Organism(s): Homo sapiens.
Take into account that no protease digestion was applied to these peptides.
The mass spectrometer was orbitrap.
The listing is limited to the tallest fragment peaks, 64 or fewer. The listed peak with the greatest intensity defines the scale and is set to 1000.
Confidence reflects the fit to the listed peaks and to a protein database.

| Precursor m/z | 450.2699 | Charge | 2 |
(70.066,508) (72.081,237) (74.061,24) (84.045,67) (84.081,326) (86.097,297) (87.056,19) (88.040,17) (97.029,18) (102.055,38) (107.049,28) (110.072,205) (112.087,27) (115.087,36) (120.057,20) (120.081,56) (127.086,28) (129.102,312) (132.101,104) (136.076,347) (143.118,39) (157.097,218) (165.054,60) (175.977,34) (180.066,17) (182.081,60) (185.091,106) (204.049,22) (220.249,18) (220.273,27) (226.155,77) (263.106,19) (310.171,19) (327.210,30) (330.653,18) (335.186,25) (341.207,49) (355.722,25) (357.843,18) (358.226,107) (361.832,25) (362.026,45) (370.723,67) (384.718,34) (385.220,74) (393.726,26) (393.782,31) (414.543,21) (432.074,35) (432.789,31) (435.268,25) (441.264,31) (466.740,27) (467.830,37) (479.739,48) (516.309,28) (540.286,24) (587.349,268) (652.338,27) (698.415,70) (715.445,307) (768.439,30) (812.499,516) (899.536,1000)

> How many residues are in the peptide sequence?
Residue count: 8.

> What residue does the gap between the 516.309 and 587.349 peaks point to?
The match is alanine (A): gap 71.040, residue mass 71.037.

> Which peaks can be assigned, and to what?
y1 +L = 132.101, y4 +REV = 516.309, y5 +A = 587.349, y6 +K = 715.445, y6 2+ = 358.226, y7 +P = 812.499, b2 +SP = 185.091, b6 2+ = 335.186, b7 +V = 768.439, b7 2+ = 384.718, y6-NH3 = 698.415, b6-NH3 = 652.338, a2 = 157.097, parent-H2O 2+ = 441.264, internal PK = 226.155, internal REV = 385.220, immonium P = 70.066, immonium V = 72.081, immonium E-H2O = 84.045, immonium K-NH3 = 84.081, immonium L/I = 86.097, immonium E = 102.055, immonium R-NH3 = 112.087

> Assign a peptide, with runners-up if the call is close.
1) SPKAREVL (confidence 99%)

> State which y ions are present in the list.
y1, y4, y5, y6 and y7.

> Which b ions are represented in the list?
b2, b6 and b7.

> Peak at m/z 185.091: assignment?
The identity of the m/z 185.091 peak is b2: the first 2 residues (SP), charge 1+.

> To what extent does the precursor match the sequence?
Theoretical m/z 450.2691; mass error +1.8 ppm.